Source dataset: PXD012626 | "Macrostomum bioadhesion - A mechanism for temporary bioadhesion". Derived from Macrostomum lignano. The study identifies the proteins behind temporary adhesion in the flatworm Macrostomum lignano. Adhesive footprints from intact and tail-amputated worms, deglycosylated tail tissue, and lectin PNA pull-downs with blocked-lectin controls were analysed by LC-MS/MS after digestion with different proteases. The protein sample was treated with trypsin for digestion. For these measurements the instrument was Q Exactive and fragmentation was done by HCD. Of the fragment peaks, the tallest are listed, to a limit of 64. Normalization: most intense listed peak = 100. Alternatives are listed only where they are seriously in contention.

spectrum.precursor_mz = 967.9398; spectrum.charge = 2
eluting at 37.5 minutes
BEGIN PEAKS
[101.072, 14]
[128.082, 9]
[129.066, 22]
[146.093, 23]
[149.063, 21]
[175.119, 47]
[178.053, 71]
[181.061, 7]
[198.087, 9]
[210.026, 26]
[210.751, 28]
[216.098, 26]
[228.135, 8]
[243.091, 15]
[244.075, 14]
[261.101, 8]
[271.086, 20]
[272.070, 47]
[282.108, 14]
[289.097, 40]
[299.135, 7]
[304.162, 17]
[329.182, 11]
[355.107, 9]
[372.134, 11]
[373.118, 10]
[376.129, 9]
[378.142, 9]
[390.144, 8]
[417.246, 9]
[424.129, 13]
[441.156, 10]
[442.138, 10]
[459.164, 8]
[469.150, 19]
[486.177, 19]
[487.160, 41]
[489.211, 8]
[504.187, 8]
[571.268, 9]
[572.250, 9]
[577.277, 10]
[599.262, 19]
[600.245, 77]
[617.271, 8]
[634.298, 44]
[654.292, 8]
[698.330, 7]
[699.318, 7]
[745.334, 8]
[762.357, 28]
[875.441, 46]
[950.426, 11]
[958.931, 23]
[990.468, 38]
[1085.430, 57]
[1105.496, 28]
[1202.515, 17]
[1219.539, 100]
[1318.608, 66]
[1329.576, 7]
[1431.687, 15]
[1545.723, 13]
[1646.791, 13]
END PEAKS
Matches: {"QC(+57.02)TNLVNDDIQGC(+57.02)IER": 0.99}
Calculated mass: 1933.8622 Da; Precursor error: +1.5 ppm; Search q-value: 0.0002; Stretches of unproven order: Q1-C2
Annotation: a1 101.072, y1 175.119, int(TN-H2O) 198.087, int(TN) 216.098, int(NL) 228.135, a2 261.101, b2-H2O 271.086, b2-NH3 272.070, b2 289.097, y2 304.162, int(TNL) 329.182, b3-H2O 372.134, b3-NH3 373.118, int(C(+57.02)TN) 376.129, b3 390.144, y3 417.246, b4-H2O 486.177, b4-NH3 487.160, int(C(+57.02)TNL) 489.211, b4 504.187, y4 577.277, b5-H2O 599.262, b5-NH3 600.245, b5 617.271, y5 634.298, b6-H2O 698.330, b6-NH3 699.318, y6-NH3 745.334, y6 762.357, y7 875.441, precursor-H2O^2+ 958.931, y8 990.468, y9 1105.496, y10-NH3 1202.515, y10 1219.539, y11 1318.608, y12 1431.687, y13 1545.723, y14 1646.791